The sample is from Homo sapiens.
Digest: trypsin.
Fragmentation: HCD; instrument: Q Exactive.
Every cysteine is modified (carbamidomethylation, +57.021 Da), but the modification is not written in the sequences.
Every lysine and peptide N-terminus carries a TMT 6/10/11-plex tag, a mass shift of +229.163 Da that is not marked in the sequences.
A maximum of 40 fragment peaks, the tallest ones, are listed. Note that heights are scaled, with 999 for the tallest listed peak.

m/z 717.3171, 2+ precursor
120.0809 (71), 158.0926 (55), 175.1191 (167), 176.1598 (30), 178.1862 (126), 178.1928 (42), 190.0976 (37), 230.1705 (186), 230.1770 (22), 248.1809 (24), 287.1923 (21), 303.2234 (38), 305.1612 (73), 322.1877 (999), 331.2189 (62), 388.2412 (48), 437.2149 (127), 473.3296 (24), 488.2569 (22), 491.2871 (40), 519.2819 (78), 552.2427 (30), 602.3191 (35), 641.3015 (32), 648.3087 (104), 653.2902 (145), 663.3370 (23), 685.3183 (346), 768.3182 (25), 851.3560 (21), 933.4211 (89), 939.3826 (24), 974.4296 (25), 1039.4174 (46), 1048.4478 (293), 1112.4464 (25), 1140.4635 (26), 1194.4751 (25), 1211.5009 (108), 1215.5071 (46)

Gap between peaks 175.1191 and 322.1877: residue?
Gap 147.0686: phenylalanine (F), residue mass 147.0684.

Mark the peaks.
- 175.1191: y1
- 322.1877: y2
- 437.2149: y3
- 552.2427: y4
- 653.2902: y5
- 768.3182: y6
- 331.2189: b1
- 388.2412: b2
- 519.2819: b3
- 1112.4464: b8
- 158.0926: y1-NH3
- 305.1612: y2-NH3
- 851.3560: y7-CH4SO
- 1039.4174: y9-CH4SO
- 602.3191: b4-CH4SO
- 648.3087: b4-H2O
- 933.4211: b7-CH4SO
- 1048.4478: b8-CH4SO
- 303.2234: a1
- 491.2871: a3
- 685.3183: prec-CH4SO(2+)
- 120.0809: imm(F)
- 230.1705: whole tag

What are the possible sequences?
TGMM[+15.9949]DTDDFR [good, 95%]